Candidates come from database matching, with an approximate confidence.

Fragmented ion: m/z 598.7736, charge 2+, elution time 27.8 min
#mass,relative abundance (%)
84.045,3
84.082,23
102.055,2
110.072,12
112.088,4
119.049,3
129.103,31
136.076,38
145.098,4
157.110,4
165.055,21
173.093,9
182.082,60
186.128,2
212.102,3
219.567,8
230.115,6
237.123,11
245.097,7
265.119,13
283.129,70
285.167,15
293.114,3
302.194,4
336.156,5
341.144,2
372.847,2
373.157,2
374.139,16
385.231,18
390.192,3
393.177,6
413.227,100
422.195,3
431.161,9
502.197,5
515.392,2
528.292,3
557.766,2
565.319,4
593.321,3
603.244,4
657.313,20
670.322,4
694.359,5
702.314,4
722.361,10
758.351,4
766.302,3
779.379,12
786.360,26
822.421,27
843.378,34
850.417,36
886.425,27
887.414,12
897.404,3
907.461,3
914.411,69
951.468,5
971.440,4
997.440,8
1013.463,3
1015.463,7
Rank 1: RQQPM(+15.99)EGATY (very high)
Formula: C49H77N15O18S
Precursor error: +2.9 ppm
Backbone bonds with an ion: 7 of 9
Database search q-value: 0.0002
Taxon: Homo sapiens
Measured neutral mass: 1195.533 Da
Residues whose order the peaks leave open: R1-Q2, P4-M5
Peak assignments: 182.082: y1 | 283.129: y2 | 285.167: b2 | 413.227: b3 | 657.313: b5 | 786.360: b6 | 843.378: b7 | 422.195: b7^2 | 914.411: b8 | 1015.463: b9 | 265.119: y2-H2O | 336.156: y3-H2O | 393.177: y4-H2O | 766.302: y7-H2O | 722.361: b6-CH4SO | 779.379: b7-CH4SO | 850.417: b8-CH4SO | 951.468: b9-CH4SO | 385.231: a3 | 886.425: a8 | 145.098: internal AT-CO | 173.093: internal AT | 212.102: internal GAT-H2O | 230.115: internal GAT | 245.097: internal PM(+15.99) | 373.157: internal QPM(+15.99) | 374.139: internal PM(+15.99)E | 431.161: internal PM(+15.99)EG | 502.197: internal QPM(+15.99)E | 603.244: internal PM(+15.99)EGAT | 84.045: imm E-H2O | 102.055: imm E | 112.088: imm R-NH3 | 136.076: imm Y

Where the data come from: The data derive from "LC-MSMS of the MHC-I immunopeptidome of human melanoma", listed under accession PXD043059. Sample source (organism): Homo sapiens. Sample details: extract: MHC class I immunoprecipitated peptides. Peptides analyzed as is, no protease digest. For these measurements the instrument was orbitrap.